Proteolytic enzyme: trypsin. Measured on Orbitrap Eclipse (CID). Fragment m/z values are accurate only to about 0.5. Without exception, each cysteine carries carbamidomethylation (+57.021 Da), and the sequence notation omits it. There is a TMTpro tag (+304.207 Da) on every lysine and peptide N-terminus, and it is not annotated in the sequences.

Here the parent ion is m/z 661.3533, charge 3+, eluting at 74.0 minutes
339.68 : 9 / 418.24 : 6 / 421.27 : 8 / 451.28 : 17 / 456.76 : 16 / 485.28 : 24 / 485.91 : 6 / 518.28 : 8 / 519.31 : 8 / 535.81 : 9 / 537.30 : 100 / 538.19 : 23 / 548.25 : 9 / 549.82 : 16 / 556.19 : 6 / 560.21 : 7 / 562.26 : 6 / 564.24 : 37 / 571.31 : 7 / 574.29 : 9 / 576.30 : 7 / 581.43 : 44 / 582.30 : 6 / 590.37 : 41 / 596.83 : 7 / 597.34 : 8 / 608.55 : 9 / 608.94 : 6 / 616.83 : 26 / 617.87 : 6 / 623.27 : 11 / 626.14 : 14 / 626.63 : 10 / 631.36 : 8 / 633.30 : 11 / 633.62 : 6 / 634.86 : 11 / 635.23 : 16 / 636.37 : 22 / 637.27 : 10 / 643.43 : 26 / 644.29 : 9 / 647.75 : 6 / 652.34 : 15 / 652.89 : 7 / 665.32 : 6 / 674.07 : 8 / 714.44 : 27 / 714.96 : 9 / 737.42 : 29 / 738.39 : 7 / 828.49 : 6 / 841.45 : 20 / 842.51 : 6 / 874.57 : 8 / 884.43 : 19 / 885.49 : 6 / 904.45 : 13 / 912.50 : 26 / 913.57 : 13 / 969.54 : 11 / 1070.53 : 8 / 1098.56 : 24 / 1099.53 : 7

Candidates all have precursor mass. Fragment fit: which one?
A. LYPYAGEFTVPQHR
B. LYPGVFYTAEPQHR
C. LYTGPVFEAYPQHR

A. Number of matched b and y ions: 15 for A, 7 for B and 4 for C.

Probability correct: 99%
Matched peaks: y4+ 537.30; b2+ 581.43; y6+ 737.42; b10-H2O++ 714.44; b5+ 912.50; b7+ 1098.56; y4+ isotope 538.19; y5+ 636.37; b4+ 841.45; y7+ 884.43; b7++ 549.82; b13++ 904.45; b5+ isotope 913.57; b6+ 969.54; b8++ 623.27; y5+ isotope 637.27; y9++ 535.81; y9+ 1070.53; b9++ 674.07; y10++ 571.31; y11++ 652.89; y6+ isotope 738.39; b7+ isotope 1099.53; b2+ isotope 582.30; b4+ isotope 842.51; b1+ 418.24; y10-H2O++ 562.26; y7+ isotope 885.49